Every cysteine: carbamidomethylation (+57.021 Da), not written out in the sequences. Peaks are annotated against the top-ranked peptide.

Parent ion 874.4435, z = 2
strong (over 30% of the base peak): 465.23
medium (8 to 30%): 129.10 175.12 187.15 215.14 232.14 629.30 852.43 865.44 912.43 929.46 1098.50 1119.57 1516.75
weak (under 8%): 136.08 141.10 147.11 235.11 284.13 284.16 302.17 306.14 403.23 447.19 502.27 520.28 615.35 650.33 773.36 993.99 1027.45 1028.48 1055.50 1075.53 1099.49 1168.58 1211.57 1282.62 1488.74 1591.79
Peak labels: 175.12 y1 +R; 232.14 y2 +G; 629.30 y6; 929.46 y9 +GSR; 465.23 y9++; 650.33 y13++; 215.14 b2 +TL; 302.17 b3 +S; 520.28 b5 +FA; 1119.57 b11; 1516.75 b15; 912.43 y9-NH3; 1027.45 y10-NH3; 1098.50 y11-NH3; 1211.57 y12-NH3; 1282.62 y13-NH3; 284.16 b3-H2O; 502.27 b5-H2O; 615.35 b6-H2O; 187.15 a2; 865.44 p-H2O++; 235.11 int(SF); 306.14 int(SFA); 403.23 int(FAIA)
Ranked matches: {"TLSFAIADGSRPGNEGR": "99%"}
Formula: C73H118N24O26
Calculated mass: 1746.8649 Da
Intensity explained: 82%
Bond coverage: 8 of 16
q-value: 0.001
Precursor neutral mass: 1746.872 Da
Stretches of unproven order: T1-L2, I6-D8, G9-R11, P12-E15

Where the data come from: This sample is of Arabidopsis thaliana origin. Sample conditions: strain: Col-0; genotype: wild type; material: seedlings (cotyledons); treatment: none (no lincomycin); time: 6 days after sowing; extract: soluble protein fraction. Peptides were generated by digestion with trypsin. Analysis was carried out on Q Exactive.